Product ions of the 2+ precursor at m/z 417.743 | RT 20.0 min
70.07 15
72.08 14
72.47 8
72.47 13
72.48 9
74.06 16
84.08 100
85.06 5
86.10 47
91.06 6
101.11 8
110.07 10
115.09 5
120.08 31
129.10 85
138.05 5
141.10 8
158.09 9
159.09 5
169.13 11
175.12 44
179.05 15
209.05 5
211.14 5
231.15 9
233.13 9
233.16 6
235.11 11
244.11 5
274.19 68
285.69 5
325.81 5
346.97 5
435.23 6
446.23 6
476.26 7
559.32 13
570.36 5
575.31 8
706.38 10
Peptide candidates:
1. KFLGDVR, probability 0.99
Chemical formula: C38H63N11O10 | Monoisotopic mass: 833.4759 Da | Explained intensity: 53% | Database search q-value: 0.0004 | Order not shown by the fragments: G4-D5
Fragment matches: V immonium (72.08); K-17 immonium (84.08); L/I immonium (86.10); a1 (101.11); F immonium (120.08); y1-17 (158.09); y1 (175.12); y2 (274.19); y4 (446.23); y5 (559.32); y6 (706.38)

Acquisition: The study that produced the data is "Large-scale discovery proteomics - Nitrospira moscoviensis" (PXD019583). Origin (species): Nitrospira moscoviensis. Experimental condition: run type: fraction series; strain: M-1; genome: NZ_CP011801.1; material: cells; medium: NOB mineral salts medium with nitrite; setting: membrane bioreactor, steady state; extract: soluble protein fraction, high pH reversed-phase fractionated; fraction: high pH fraction 4. Peptides were generated by digestion with trypsin. The experiment used Q Exactive as its mass spectrometer.